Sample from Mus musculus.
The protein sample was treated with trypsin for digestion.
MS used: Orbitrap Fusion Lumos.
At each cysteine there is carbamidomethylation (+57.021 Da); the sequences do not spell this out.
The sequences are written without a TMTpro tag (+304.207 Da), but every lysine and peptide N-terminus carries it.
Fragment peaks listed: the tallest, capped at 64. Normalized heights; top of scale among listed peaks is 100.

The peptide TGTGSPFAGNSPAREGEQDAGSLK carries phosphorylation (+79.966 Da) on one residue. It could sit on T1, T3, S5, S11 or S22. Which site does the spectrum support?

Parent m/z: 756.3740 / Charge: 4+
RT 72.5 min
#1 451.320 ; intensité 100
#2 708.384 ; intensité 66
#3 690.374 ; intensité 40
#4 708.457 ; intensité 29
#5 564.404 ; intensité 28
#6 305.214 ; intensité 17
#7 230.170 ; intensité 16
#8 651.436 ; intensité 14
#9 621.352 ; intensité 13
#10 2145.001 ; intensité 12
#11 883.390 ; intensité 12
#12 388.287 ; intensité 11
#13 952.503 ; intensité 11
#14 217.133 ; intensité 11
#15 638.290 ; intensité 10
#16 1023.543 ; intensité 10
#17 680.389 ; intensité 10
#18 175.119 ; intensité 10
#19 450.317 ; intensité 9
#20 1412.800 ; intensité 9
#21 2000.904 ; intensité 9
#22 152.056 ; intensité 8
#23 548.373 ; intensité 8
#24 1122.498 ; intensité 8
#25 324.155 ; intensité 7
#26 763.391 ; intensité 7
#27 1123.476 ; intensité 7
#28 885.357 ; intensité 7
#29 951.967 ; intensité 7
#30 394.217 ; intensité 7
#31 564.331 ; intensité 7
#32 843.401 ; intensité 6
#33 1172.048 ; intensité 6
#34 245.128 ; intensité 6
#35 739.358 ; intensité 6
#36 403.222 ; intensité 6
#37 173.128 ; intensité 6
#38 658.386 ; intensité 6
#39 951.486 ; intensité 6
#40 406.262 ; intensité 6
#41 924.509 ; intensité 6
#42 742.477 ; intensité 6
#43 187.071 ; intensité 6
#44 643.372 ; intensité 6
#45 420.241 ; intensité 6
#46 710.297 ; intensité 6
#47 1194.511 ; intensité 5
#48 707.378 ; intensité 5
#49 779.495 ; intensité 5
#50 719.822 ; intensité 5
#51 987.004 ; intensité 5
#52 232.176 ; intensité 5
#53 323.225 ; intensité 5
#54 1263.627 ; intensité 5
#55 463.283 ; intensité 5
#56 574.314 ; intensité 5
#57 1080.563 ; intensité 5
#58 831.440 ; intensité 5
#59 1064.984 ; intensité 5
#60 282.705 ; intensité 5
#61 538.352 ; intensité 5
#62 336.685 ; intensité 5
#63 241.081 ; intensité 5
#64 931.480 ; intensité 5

It is S11, and not S5, that fits b5 at 708.384, b7 at 952.503 and b8 at 1023.543. b4 at 621.352, b5 at 708.384 and b7 at 952.503 can be explained by S11 but not by T3. Localization to S11 is in line with b4 at 621.352, b5 at 708.384 and b7 at 952.503; localization to T1 is not. The site turns out to be S11: TGTGSPFAGNS[Phospho]PAREGEQDAGSLK.

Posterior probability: 0.99
Peak labels: 187.071 (internal EG), 217.133 (internal PF-CO), 245.128 (internal PF), 282.705 (y2^2+), 305.214 (cleaved tag), 406.262 (b1), 451.320 (y1), 463.283 (b2), 564.331 (b3), 564.404 (y2), 621.352 (b4), 651.436 (y3), 680.389 (a5), 690.374 (b5-H2O), 708.384 (b5), 708.457 (y4), 779.495 (y5), 831.440 (y13^2+), 843.401 (b14^2+), 924.509 (a7), 951.486 (y16-H3PO4^2+), 951.967 (b17-H3PO4^2+), 952.503 (b7), 987.004 (y17-H3PO4^2+), 1023.543 (b8), 1064.984 (b18^2+), 1080.563 (b9), 1122.498 (b19^2+), 1263.627 (b11-H3PO4), 2000.904 (b17)